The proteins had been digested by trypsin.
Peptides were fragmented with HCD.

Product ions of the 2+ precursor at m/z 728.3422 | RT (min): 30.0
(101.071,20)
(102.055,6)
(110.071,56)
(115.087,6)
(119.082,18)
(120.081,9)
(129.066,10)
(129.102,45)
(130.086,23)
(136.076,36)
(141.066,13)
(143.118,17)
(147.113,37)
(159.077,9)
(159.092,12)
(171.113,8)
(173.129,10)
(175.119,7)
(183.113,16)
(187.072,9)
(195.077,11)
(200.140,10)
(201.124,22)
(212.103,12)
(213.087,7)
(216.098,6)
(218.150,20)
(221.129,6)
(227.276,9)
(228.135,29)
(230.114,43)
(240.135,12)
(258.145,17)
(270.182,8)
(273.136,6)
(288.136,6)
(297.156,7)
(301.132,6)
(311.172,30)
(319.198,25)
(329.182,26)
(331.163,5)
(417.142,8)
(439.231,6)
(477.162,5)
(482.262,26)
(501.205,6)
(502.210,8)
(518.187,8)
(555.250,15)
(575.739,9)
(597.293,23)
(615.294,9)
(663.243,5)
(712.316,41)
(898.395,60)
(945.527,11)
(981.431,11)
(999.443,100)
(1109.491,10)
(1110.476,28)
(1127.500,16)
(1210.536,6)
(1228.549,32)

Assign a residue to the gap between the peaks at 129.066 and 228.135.
The observed gap, 99.069, agrees with the residue mass of valine (V), 99.068.

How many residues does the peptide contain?
13 residues in total.

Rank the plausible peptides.
AGVTQTWDDYTAK
Est. probability: 0.99

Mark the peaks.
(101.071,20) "a2+"
(102.055,6) "?"
(110.071,56) "?"
(115.087,6) "?"
(119.082,18) "?"
(120.081,9) "?"
(129.066,10) "b2+"
(129.102,45) "y1-H2O+"
(130.086,23) "y1-NH3+"
(136.076,36) "imm Y"
(141.066,13) "?"
(143.118,17) "?"
(147.113,37) "y1+"
(159.077,9) "?"
(159.092,12) "imm W"
(171.113,8) "?"
(173.129,10) "?"
(175.119,7) "?"
(183.113,16) "?"
(187.072,9) "?"
(195.077,11) "?"
(200.140,10) "a3+"
(201.124,22) "y2-NH3+"
(212.103,12) "int TQ-H2O"
(213.087,7) "?"
(216.098,6) "?"
(218.150,20) "y2+"
(221.129,6) "?"
(227.276,9) "?"
(228.135,29) "b3+"
(230.114,43) "int TQ"
(240.135,12) "int GVT-H2O"
(258.145,17) "int GVT"
(270.182,8) "?"
(273.136,6) "?"
(288.136,6) "int TW"
(297.156,7) "?"
(301.132,6) "?"
(311.172,30) "b4-H2O+"
(319.198,25) "y3+"
(329.182,26) "b4+"
(331.163,5) "int TQT"
(417.142,8) "int WDD"
(439.231,6) "b5-H2O+"
(477.162,5) "?"
(482.262,26) "y4+"
(501.205,6) "?"
(502.210,8) "?"
(518.187,8) "int TWDD"
(555.250,15) "y9-H2O++"
(575.739,9) "?"
(597.293,23) "y5+"
(615.294,9) "?"
(663.243,5) "?"
(712.316,41) "y6+"
(898.395,60) "y7+"
(945.527,11) "?"
(981.431,11) "y8-H2O+"
(999.443,100) "y8+"
(1109.491,10) "y9-H2O+"
(1110.476,28) "y9-NH3+"
(1127.500,16) "y9+"
(1210.536,6) "y10-H2O+"
(1228.549,32) "y10+"